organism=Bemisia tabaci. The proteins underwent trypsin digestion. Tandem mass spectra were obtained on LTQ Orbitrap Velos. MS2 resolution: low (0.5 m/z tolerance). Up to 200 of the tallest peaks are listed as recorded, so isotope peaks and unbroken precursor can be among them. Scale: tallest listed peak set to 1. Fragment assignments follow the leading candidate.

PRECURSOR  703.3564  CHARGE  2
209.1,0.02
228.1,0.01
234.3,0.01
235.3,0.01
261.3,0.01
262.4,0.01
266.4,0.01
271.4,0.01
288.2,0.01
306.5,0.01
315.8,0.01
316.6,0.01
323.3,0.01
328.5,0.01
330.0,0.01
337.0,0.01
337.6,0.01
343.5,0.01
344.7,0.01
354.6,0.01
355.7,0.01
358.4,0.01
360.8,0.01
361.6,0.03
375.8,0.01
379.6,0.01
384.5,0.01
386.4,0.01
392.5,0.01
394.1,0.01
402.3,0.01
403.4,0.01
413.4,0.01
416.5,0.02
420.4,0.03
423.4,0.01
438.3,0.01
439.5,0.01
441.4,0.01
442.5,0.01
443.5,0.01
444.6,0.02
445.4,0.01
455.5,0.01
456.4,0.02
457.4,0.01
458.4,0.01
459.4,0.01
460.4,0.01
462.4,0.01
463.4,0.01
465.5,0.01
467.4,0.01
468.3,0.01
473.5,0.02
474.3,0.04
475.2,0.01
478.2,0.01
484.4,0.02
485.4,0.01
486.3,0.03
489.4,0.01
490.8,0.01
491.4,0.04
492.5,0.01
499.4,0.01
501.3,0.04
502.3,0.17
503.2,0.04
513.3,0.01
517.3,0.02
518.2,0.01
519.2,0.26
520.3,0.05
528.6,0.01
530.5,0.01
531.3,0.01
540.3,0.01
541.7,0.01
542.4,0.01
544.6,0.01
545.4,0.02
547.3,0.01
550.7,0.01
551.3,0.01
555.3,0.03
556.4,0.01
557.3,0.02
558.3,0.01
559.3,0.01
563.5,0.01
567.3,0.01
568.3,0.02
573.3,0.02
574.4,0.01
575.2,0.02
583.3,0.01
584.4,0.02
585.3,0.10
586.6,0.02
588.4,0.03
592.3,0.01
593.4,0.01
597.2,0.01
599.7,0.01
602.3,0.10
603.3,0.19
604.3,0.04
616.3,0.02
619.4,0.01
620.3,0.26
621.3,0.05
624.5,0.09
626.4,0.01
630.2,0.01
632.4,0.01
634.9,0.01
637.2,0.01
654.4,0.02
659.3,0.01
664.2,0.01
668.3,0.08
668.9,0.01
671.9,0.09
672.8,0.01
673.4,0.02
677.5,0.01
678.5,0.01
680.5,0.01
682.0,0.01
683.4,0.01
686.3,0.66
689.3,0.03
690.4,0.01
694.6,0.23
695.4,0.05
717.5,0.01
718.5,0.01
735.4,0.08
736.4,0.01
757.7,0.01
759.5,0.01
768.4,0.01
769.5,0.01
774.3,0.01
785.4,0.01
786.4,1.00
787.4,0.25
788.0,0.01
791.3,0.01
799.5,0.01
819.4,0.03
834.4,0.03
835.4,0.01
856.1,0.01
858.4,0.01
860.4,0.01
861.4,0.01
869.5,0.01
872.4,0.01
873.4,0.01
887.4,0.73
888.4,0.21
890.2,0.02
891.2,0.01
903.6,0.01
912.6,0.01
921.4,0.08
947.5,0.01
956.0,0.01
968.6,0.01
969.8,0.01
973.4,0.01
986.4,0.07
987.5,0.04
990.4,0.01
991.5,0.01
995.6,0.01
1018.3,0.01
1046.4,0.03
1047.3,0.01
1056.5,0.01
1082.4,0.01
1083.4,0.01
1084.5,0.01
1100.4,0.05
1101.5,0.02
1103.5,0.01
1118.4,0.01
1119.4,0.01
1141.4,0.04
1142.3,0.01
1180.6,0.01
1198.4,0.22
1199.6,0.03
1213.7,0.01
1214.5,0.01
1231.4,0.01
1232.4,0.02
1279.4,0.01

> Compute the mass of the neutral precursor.
It comes to 1404.698 Da, via (m/z − 1.00728) × 2.

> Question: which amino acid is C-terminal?
Arginine (R).

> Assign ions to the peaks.
y7 at 786.4; y8 at 887.4; b5 at 519.2; b6 at 620.3; y7 isotope at 787.4; precursor-H2O++ at 694.6; y8 isotope at 888.4; b6-NH3 at 603.3; b5-NH3 at 502.3; b6-H2O at 602.3; y11++ at 624.5; y9 at 986.4; b6 isotope at 621.3; b5 isotope at 520.3; b5-H2O at 501.3; b5-NH3 isotope at 503.2; b6-NH3 isotope at 604.3; y9 isotope at 987.5; y4 at 545.4

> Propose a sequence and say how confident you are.
SAFNVTPGSEQIR
Estimated confidence: very high

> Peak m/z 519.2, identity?
mz=519.2; ion=b5; description=the first 5 residues (SAFNV), charge 1+

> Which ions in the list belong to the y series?
y4, y7, y8, y9 and y11.